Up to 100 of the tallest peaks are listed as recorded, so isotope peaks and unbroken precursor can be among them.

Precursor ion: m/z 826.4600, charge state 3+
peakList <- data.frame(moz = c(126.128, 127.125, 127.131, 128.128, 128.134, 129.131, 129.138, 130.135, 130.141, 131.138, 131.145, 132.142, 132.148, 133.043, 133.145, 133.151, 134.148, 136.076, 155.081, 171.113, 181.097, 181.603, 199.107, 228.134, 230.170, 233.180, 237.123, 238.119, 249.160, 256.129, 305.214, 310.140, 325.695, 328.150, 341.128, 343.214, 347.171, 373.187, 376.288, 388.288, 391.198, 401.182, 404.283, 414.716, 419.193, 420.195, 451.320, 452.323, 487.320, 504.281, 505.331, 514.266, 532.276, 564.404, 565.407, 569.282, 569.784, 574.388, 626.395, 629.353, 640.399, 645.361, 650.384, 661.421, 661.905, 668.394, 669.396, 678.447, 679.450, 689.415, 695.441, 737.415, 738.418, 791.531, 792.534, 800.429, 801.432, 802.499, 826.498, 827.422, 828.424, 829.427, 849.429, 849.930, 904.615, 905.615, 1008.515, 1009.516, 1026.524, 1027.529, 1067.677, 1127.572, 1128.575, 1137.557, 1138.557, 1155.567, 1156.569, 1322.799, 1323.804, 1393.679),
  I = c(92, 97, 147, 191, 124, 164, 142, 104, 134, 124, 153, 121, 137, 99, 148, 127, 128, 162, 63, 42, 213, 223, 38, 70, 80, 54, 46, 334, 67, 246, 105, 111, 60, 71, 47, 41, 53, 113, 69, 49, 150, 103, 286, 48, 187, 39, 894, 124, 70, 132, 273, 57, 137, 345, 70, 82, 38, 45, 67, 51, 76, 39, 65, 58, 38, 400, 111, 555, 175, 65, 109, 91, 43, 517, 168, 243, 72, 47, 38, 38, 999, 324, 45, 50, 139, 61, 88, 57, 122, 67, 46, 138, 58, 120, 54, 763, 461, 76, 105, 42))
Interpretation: [+304.2071]-VTYC[+57.0215]PTEPGTYIINIK[+304.2071] (0.99)
Modified residues: a TMTpro tag on the N-terminus, carbamidomethylation on C4 and a TMTpro tag on K16
Formula: C101[13C]14H183N21[15N]4O32S
Calculated mass: 2476.3533 Da
Precursor error: +2.0 ppm
Explained intensity: 86%
Bonds covered: 12 of 15
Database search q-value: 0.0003
Species: Mus musculus
Precursor neutral mass: 2476.358 Da
Peaks accounted for:
mz,ion
451.320,y1
564.404,y2
678.447,y3
791.531,y4
904.615,y5
1067.677,y6
1322.799,y9
661.905,y9++
404.283,b1
505.331,b2
668.394,b3
828.424,b4
1026.524,b6
1155.567,b7
661.421,y3-NH3
487.320,b2-H2O
650.384,b3-H2O
1008.515,b6-H2O
1137.557,b7-H2O
376.288,a1
640.399,a3
800.429,a4
1127.572,a7
155.081,PG internal
171.113,PT-CO internal
181.097,PT-H2O internal
199.107,PT internal
228.134,IN internal
238.119,PGT-H2O internal
256.129,PGT internal
310.140,PTE-H2O internal
328.150,PTE internal
419.193,PGTY internal
504.281,YIIN internal
532.276,PGTYI internal
645.361,PGTYII internal
133.043,C(cam) immonium
136.076,Y immonium
305.214,cleaved tag
126.128,reporter ion
127.125,reporter ion
127.131,reporter ion
128.128,reporter ion
128.134,reporter ion
129.131,reporter ion
129.138,reporter ion
130.135,reporter ion
130.141,reporter ion
131.138,reporter ion
131.145,reporter ion
132.142,reporter ion
132.148,reporter ion
133.145,reporter ion
133.151,reporter ion
134.148,reporter ion
420.195,PGTY internal M+1
452.323,y1 M+1
565.407,y2 M+1
669.396,b3 M+1
679.450,y3 M+1
792.534,y4 M+1
801.432,a4 M+1
829.427,b4 M+1
905.615,y5 M+1
1009.516,b6-H2O M+1
1027.529,b6 M+1
1128.575,a7 M+1
1138.557,b7-H2O M+1
1156.569,b7 M+1
1323.804,y9 M+1

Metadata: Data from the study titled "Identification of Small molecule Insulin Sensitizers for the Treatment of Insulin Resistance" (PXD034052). This sample is of Mus musculus origin. Experimental condition: multiplex: pooled TMTpro-16plex channels of mixed experimental conditions. The proteins had been digested by trypsin. Acquisition details: instrument Orbitrap Eclipse, fragmentation HCD.